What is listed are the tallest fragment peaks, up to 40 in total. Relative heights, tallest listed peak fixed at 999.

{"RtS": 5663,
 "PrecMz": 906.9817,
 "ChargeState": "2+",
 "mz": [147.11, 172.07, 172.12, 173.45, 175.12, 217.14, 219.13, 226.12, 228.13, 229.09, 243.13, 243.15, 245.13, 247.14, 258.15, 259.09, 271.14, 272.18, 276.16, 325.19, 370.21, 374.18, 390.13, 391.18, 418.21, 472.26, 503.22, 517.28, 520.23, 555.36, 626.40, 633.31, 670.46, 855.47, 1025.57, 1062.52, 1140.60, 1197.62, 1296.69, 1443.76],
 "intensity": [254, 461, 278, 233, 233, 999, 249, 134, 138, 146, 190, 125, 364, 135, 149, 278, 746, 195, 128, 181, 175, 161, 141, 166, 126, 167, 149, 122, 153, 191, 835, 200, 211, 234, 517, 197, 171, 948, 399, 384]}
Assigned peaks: y1+ +R at 175.12, y5+ at 555.36, y6+ +A at 626.40, y8+ +ND at 855.47, y10+ +GI at 1025.57, y11+ +D at 1140.60, y12+ +G at 1197.62, y13+ +V at 1296.69, y14+ +F at 1443.76, b2+ +GN at 172.07, b3+ +V at 271.14, b4+ +V at 370.21, b5+ +F at 517.28, a3+ at 243.15, IN internal at 228.13, VF internal at 247.14
Matches:
1. GNVVFVGDGINDAPVLAR	0.99
Modified residues: none | Cleavages seen: 11 of 17 | Protein match: Cadmium-exporting ATPase (cadA, D5RE01) | Order not shown by the fragments: G1-N2, G9-I10, N11-D12, P14-A17

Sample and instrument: Organism(s): Fusobacterium nucleatum subsp. nucleatum ATCC 23726. The digest was prepared with trypsin. MS/MS on Orbitrap Fusion, fragmentation by HCD.